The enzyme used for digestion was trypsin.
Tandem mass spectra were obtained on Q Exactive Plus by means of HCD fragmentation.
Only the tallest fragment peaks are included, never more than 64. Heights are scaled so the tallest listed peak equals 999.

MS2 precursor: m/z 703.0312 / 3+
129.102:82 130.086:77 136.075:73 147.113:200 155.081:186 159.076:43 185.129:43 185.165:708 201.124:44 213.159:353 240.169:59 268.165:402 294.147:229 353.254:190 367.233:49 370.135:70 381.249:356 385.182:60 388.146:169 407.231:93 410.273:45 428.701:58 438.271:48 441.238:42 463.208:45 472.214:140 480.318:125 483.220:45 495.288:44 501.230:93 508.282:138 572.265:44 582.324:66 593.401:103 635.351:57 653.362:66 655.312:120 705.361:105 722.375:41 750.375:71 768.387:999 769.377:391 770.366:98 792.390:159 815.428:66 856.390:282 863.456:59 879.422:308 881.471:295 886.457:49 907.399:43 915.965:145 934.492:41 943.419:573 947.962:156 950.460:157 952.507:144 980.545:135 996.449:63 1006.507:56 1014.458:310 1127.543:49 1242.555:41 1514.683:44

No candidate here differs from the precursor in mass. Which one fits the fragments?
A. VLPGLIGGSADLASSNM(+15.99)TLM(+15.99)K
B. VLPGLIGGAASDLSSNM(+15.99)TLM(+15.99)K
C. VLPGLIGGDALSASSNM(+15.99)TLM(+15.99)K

Pick A, VLPGLIGGSADLASSNM(+15.99)TLM(+15.99)K. Count of matched b and y ions: 19 for A, 16 for B and 17 for C.

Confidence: 99%
Peak annotations: 185.165 (a2) | 943.419 (y8) | 268.165 (internal LPG) | 381.249 (internal LPGL) | 213.159 (b2) | 1014.458 (y9) | 879.422 (y8-64) | 856.390 (y7) | 294.147 (y2) | 147.113 (y1) | 155.081 (internal PG) | 792.390 (y7-64) | 950.460 (y9-64) | 947.962 (y19^2) | 915.965 (y19-64^2) | 472.214 (y8^2) | 508.282 (y4) | 980.545 (b11) | 480.318 (b5) | 655.312 (y5) | 705.361 (y6-64) | 593.401 (b6) | 407.231 (y3) | 129.102 (y1-18) | 130.086 (y1-17) | 996.449 (y9-18) | 385.182 (y6^2) | 428.701 (y7^2) | 367.233 (b4) | 1127.543 (y10) | 438.271 (internal PGLIG) | 463.208 (y8-18^2) | 1514.683 (y15) | 159.076 (internal SA) | 185.129 (internal LA)